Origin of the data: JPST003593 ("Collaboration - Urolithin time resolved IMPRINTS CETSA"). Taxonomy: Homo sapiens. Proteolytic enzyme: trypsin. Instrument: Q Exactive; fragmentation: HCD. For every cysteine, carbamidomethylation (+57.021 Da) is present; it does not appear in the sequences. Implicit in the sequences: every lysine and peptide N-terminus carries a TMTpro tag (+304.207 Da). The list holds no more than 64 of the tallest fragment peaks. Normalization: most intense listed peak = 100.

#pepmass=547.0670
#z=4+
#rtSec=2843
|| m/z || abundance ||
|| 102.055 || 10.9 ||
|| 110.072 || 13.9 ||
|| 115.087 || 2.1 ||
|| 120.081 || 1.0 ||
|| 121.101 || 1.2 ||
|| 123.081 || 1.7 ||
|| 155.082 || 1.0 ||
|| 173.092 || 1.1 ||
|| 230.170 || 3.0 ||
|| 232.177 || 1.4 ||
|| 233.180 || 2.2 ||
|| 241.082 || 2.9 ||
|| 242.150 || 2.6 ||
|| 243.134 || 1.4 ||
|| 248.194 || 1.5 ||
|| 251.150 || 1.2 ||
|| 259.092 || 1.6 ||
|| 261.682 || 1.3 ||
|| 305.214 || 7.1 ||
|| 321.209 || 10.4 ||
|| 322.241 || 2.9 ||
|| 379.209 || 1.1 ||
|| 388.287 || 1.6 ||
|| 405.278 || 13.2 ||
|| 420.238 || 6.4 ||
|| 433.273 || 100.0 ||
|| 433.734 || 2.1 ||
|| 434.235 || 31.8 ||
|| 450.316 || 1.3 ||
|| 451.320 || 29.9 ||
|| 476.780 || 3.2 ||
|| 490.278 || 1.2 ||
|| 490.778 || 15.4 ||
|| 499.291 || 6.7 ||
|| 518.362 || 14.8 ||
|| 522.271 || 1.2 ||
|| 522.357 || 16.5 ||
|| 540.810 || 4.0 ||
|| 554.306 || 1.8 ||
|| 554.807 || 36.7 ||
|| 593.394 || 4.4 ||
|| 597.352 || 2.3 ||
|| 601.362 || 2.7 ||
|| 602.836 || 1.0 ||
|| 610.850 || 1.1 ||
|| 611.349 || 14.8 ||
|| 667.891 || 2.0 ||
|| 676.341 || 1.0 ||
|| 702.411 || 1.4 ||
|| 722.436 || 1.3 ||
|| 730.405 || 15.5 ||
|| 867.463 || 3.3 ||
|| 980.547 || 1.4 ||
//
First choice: QPAEHLQLLEEAAK
Reliability: secure, 99%
Close rivals: n/a
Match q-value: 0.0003
Measured neutral mass: 2184.239 Da
Ion assignments:
- imm(E), 102.06
- imm(H), 110.07
- EE-H2O internal, 241.08
- LQ internal, 242.15
- LE internal, 243.13
- HL internal, 251.15
- EE internal, 259.09
- y(2)++, 261.68
- cleaved tag, 305.21
- HLQ internal, 379.21
- a(1)+, 405.28
- b(1)+, 433.27
- b(5)++, 434.24
- y(1)+, 451.32
- b(6)++, 490.78
- y(2)+, 522.36
- b(7)++, 554.81
- y(3)+, 593.39
- b(3)+, 601.36
- b(8)-NH3++, 602.84
- b(8)++, 611.35
- b(9)++, 667.89
- PAEHLQ internal, 676.34
- a(4)+, 702.41
- y(4)+, 722.44
- b(4)+, 730.41
- b(5)+, 867.46
- b(6)+, 980.55